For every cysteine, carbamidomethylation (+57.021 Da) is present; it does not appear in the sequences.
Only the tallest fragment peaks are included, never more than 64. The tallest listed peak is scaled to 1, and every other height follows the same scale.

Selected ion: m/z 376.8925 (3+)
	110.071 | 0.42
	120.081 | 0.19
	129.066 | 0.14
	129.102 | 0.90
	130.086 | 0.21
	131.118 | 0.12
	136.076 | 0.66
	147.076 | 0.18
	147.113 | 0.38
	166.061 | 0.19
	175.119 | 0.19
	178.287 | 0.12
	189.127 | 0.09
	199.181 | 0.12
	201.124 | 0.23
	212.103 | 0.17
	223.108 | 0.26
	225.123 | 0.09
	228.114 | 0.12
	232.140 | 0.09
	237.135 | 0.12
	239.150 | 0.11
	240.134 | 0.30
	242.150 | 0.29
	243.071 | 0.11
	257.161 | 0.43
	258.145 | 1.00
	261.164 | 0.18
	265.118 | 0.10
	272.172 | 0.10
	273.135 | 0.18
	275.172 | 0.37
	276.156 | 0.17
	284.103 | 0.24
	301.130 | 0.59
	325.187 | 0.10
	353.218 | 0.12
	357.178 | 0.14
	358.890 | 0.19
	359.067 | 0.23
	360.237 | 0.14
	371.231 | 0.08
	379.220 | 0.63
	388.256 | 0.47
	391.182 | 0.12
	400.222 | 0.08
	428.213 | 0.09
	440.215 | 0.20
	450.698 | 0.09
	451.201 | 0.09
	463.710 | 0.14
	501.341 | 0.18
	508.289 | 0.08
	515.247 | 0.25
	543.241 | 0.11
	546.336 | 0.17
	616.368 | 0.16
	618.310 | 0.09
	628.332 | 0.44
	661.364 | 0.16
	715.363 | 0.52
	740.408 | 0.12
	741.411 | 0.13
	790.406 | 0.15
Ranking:
#1 IKEAADIIQK 99%
PTMs: none | Calculated mass: 1127.6550 Da | Explained intensity: 34% | Bonds covered: 7 of 9 | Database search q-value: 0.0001 | From protein: Exocyst complex component 5 (EXOC5, O00471) | Taxon: Homo sapiens | Precursor neutral mass: 1127.656 Da | Residues whose order the peaks leave open: K2-E3
Assignments:
- y1-H2O, 129.102
- y1-NH3, 130.086
- y1, 147.113
- y2-H2O, 257.161
- y2-NH3, 258.145
- y2, 275.172
- b3-H2O, 353.218
- b3, 371.231
- y3, 388.256
- int(KEAA), 400.222
- y4, 501.341
- y9++, 508.289
- y5, 616.368
- b6, 628.332
- b7, 741.411

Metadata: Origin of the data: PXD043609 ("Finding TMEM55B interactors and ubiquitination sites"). The sample derives from Homo sapiens. Experimental condition: strain: U2OS; material: cells; genotype: overexpression of TMEM55B-GFP; extract: GFP immunoprecipitation, gel bands. Digestion was done with trypsin. Setup: Orbitrap Fusion Lumos, HCD.